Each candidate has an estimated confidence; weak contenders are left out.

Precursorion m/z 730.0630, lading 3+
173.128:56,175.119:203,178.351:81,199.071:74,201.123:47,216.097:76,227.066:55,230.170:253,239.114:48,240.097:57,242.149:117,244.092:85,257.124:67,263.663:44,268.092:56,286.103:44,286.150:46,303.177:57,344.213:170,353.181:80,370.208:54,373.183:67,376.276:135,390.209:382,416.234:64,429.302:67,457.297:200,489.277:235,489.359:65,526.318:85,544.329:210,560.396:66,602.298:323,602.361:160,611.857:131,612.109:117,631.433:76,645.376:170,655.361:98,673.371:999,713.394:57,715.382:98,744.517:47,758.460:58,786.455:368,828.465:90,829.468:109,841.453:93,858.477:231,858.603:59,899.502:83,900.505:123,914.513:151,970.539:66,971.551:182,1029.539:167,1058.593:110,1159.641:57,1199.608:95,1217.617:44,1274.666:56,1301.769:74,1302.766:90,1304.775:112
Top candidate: [TMT6plex]-NLSELQDTSLQQLVSQR
Match confidence: firm
Lower-ranked matches: none found
PTMs: a TMT 6/10/11-plex tag on the N-terminus
Elemental formula: C89[13C]4H159N26[15N]O33
Calculated monoisotopic mass: 2187.1698 Da
Error: -1.2 ppm
Matched intensity: 67%
Bond coverage: 15 of 16
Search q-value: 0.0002
Source protein: Deoxynucleotidyltransferase terminal-interacting protein 2 (DNTTIP2, Q5QJE6)
Position in protein: 322-338
Species: Homo sapiens
Order taken from the database: none
Annotation: 173.128 -> LS-CO internal, 175.119 -> y1, 201.123 -> LS internal, 216.097 -> SQ internal, 230.170 -> tag ion, 242.149 -> LQ internal, 244.092 -> QD internal, 257.124 -> QQ internal, 286.150 -> y2-NH3, 303.177 -> y2, 344.213 -> b1, 370.208 -> LQQ internal, 373.183 -> y3-NH3, 390.209 -> y3, 429.302 -> a2, 457.297 -> b2, 489.277 -> y4, 526.318 -> b3-H2O, 544.329 -> b3, 602.361 -> y5, 645.376 -> a4, 655.361 -> b4-H2O, 673.371 -> b4, 713.394 -> y6-NH3, 758.460 -> a5, 786.455 -> b5, 841.453 -> y7-NH3, 858.477 -> y7, 914.513 -> b6, 1029.539 -> b7, 1058.593 -> y9, 1159.641 -> y10, 1199.608 -> b9-H2O, 1217.617 -> b9, 1274.666 -> y11
Likely also present: [TMT6plex]-GEADILAALK[TMT6plex], charge 2, m/z 729.95; its peaks: 376.276 -> y1, 416.234 -> b2, 489.359 -> y2, 560.396 -> y3, 602.298 -> b4, 631.433 -> y4, 715.382 -> b5, 744.517 -> y5, 828.465 -> b6, 899.502 -> b7, 970.539 -> b8

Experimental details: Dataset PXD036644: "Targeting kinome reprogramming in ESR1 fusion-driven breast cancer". The study's record names Homo sapiens and Mus musculus. The sample: material: patient-derived xenograft tumor; clinical group: ER-positive breast cancer; fraction: 04. The digestion used trypsin. Measured on LTQ Orbitrap (HCD).